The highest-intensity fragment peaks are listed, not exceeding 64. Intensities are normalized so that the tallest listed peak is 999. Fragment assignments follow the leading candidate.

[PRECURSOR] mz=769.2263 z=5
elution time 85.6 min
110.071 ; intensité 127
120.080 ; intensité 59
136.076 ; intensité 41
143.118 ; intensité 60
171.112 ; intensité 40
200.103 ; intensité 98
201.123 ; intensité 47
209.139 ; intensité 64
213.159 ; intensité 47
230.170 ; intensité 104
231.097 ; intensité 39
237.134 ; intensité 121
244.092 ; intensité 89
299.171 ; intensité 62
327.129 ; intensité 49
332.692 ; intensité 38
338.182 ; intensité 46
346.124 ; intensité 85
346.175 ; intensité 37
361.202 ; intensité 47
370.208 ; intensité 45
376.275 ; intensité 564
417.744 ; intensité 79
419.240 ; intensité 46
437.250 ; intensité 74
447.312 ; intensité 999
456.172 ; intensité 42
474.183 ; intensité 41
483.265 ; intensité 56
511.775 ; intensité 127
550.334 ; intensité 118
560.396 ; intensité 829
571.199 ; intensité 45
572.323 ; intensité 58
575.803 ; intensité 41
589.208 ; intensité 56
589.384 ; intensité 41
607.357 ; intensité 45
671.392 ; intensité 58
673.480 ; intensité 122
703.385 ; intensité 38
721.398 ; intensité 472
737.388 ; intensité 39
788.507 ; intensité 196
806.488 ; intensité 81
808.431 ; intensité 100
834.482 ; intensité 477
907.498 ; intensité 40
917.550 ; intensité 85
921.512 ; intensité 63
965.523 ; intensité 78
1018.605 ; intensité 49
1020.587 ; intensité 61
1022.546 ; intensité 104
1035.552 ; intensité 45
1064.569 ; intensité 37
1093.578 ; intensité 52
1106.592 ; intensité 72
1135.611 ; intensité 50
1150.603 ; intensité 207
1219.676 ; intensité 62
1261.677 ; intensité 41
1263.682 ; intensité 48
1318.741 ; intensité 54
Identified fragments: {"y1": 376.275, "y2": 447.312, "y3": 560.396, "y4": 673.480, "y5": 788.507, "y6": 917.550, "y7": 1018.605, "y9": 1261.677, "b2": 237.134, "b3": 338.182, "b4": 437.250, "b5": 550.334, "b6": 607.357, "b7^2": 332.692, "b8": 721.398, "b8^2": 361.202, "b9": 834.482, "b9^2": 417.744, "b10": 965.523, "b10^2": 483.265, "b11": 1022.546, "b11^2": 511.775, "b12": 1093.578, "b13": 1150.603, "b13^2": 575.803, "b14": 1263.682, "b23^2": 1035.552, "b25^2": 1135.611, "b4-H2O": 419.240, "b8-H2O": 703.385, "b18-NH3^2": 808.431, "a2": 209.139, "a9": 806.488, "int IG-CO": 143.118, "int IG": 171.112, "int AQ": 200.103, "int VT": 201.123, "int VI": 213.159, "int TE": 231.097, "int DQ": 244.092, "int AQV": 299.171, "int TED": 346.124, "int GIAQ": 370.208, "int DQTE": 474.183, "imm. H": 110.071, "tag ion": 230.170}
Rank 1: HVTVIGGGLMGAGIAQVAAATGHTVVLVDQTEDILAK(+229.16) (prob. 0.99)
Elemental formula: C166[13C]4H286N45[15N]O52S; Calculated mass: 3841.0974 Da; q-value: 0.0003; Source protein: Hydroxyacyl-coenzyme A dehydrogenase, mitochondrial (Hadh, Q61425); Protein positions: 29-65; Order taken from the database: H1-V2, A15-H23, T24-V25, V26-V28, D29-Q30

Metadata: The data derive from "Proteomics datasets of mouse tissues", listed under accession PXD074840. Sample source (organism): Mus musculus. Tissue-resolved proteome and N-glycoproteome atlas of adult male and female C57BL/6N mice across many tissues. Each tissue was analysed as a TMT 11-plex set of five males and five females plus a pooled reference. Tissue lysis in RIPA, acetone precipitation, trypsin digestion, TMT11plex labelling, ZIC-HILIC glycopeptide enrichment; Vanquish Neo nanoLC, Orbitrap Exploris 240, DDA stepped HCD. Recorded for this sample: strain: C57BL/6N; sex: male and female mixed in TMT set. Proteolysis: trypsin. Acquisition details: instrument Orbitrap Exploris 240, fragmentation HCD.